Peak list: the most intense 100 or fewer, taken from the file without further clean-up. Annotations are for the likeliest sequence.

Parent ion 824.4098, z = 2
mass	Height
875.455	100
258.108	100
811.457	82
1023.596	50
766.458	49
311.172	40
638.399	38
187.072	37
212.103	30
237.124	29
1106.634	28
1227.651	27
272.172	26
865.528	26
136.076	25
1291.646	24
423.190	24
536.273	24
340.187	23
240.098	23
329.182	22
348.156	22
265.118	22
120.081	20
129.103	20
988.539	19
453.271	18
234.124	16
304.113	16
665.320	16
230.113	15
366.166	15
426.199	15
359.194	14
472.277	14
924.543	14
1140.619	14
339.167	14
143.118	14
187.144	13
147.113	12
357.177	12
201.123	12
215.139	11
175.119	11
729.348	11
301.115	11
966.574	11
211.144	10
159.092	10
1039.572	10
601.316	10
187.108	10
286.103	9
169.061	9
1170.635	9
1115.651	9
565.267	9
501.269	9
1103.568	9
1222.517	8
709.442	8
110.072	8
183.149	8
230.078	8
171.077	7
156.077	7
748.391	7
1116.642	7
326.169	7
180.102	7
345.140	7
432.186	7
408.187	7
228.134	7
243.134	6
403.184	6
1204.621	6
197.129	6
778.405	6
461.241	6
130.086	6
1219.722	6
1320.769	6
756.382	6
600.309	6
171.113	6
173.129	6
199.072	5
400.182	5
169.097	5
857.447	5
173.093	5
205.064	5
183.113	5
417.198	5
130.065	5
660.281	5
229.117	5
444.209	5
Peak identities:
| m/z | ion |
|---|---|
| 147.113 | y1 +K |
| 423.190 | y3 +M[+15.9949]E |
| 536.273 | y4 +L |
| 665.320 | y5 +E |
| 778.405 | y6 +L |
| 875.455 | y7 +P |
| 988.539 | y8 +I |
| 1103.568 | y9 +D |
| 1204.621 | y10 +T |
| 1291.646 | y11 +S |
| 187.072 | b2 +EG |
| 258.108 | b3 +A |
| 357.177 | b4 +V |
| 444.209 | b5 +S |
| 660.281 | b7 +TD |
| 129.103 | y1-H2O |
| 130.086 | y1-NH3 |
| 359.194 | y3-CH4SO |
| 472.277 | y4-CH4SO |
| 601.316 | y5-CH4SO |
| 811.457 | y7-CH4SO |
| 857.447 | y7-H2O |
| 924.543 | y8-CH4SO |
| 1039.572 | y9-CH4SO |
| 1140.619 | y10-CH4SO |
| 1227.651 | y11-CH4SO |
| 169.061 | b2-H2O |
| 240.098 | b3-H2O |
| 339.167 | b4-H2O |
| 426.199 | b5-H2O |
| 230.113 | a3 |
| 329.182 | a4 |
| 228.134 | int(GAV) |
| 286.103 | int(STD-H2O) |
| 304.113 | int(STD) |
| 326.169 | int(DIP) |
| 340.187 | int(PLE) |
| 403.184 | int(VSTD) |
| 417.198 | int(STDI) |
| 453.271 | int(IPLE) |
| 600.309 | int(PLELM[+15.9949]) |
| 729.348 | int(PLELM[+15.9949]E) |
Plausible peptides: {"EGAVSTDIPLELM[+15.9949]EK": 0.99}
PTMs: oxidation on M13
Formula: C70H118N16O27S
Calculated monoisotopic mass: 1646.8073 Da
Precursor error: -1.4 ppm
Share of listed intensity explained: 52%
Backbone bonds with an ion: 12 of 14
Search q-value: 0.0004
Organism: Spodoptera frugiperda
Precursor neutral mass: 1646.805 Da

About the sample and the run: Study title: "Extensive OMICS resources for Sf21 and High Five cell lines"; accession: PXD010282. Organisms in this study: Spodoptera frugiperda and Trichoplusia ni. Experimental condition: strain: Sf21; material: cells; extract: tryptic peptides, high pH reversed-phase prefractionated; method: MaxQuant Andromeda peak list, HCD FTMS. The protein sample was treated with trypsin for digestion. Fragment m/z values are singly charged equivalents where a charge could be assigned, and as recorded otherwise.